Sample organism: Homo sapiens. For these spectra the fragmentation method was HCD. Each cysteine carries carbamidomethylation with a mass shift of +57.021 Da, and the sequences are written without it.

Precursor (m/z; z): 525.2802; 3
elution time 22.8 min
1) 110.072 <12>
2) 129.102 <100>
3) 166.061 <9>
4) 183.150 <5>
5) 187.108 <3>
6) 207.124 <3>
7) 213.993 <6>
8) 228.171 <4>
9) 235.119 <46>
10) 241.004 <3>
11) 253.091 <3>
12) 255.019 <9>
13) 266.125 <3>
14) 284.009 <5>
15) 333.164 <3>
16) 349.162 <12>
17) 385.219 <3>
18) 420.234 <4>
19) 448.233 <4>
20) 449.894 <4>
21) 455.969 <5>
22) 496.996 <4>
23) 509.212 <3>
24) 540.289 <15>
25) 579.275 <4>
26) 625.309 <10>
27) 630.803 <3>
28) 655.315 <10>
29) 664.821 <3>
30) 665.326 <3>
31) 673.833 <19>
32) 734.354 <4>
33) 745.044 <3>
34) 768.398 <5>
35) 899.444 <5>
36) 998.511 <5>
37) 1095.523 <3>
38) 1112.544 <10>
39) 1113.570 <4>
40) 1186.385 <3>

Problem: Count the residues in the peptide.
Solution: It has 13 residues.

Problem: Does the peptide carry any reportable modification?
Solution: Negative.

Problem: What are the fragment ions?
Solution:
129.102: y1-H2O
673.833: y11^2
540.289: y4
110.072: imm H
349.162: internal-PHN
1112.544: y9
655.315: y5
625.309: y10^2
998.511: y8
899.444: y7
768.398: y6
228.171: b2
579.275: internal-PHNVM
448.233: internal-PHNV
1095.523: y9-NH3
665.326: y11-NH3^2
664.821: y11-H2O^2
509.212: internal-DHQQ
385.219: y3-H2O

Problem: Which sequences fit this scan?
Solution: VKPHNVMIDHQQK (confidence 99%)

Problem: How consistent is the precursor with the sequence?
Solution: The calculated m/z comes out at 525.2804, for an error of -0.5 ppm.

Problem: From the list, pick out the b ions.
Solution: b2.

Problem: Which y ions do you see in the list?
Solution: y4, y5, y6, y7, y8, y9, y10 and y11.

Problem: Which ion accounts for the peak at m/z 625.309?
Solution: The m/z 625.309 peak is y10^2, meaning the last 10 residues (HNVMIDHQQK), charge 2+.